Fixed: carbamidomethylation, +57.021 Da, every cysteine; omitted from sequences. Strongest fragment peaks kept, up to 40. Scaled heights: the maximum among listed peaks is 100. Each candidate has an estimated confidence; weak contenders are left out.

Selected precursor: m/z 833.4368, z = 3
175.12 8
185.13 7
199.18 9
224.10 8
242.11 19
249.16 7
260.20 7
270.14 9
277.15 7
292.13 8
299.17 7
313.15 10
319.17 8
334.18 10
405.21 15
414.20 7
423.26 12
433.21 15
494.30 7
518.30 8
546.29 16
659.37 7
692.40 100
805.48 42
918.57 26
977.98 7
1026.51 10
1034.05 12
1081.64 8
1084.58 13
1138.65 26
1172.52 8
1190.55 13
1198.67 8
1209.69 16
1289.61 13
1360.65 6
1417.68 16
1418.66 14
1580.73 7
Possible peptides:
#1 GTTATWVDRDSVAGYLLPTAYLK [firm]
Modified residues: none; Formula: C114H176N28O35; Matched intensity: 82%; Backbone bonds with an ion: 12 of 22; Protein: Phosphonate-binding protein (MXAN_5978, Q1CZR0); Organism: Myxococcus xanthus; Observed mass: 2497.289 Da
Peak labels: b3-18 242.11; int. YL-28 249.16; y2 260.20; int. PTA 270.14; int. YL 277.15; int. AGY 292.13; b4-18 313.15; int. GYL 334.18; int. AGYL 405.21; b5-18 414.20; y3 423.26; int. PTAY 433.21; y4 494.30; int. PTAYL 546.29; y6 692.40; y7 805.48; y8 918.57; y18^2 1034.05; y9 1081.64; y19^2 1084.58; y10 1138.65; b11-18 1172.52; b11 1190.55; y11 1209.69; b12 1289.61; b13 1360.65; b14 1417.68; b15 1580.73

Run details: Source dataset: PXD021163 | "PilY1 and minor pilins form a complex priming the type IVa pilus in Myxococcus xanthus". Organism(s): Myxococcus xanthus DK 1622. The sample: strain: DK1622 derivative. Digestion enzyme: trypsin. Analysis was carried out on Q Exactive.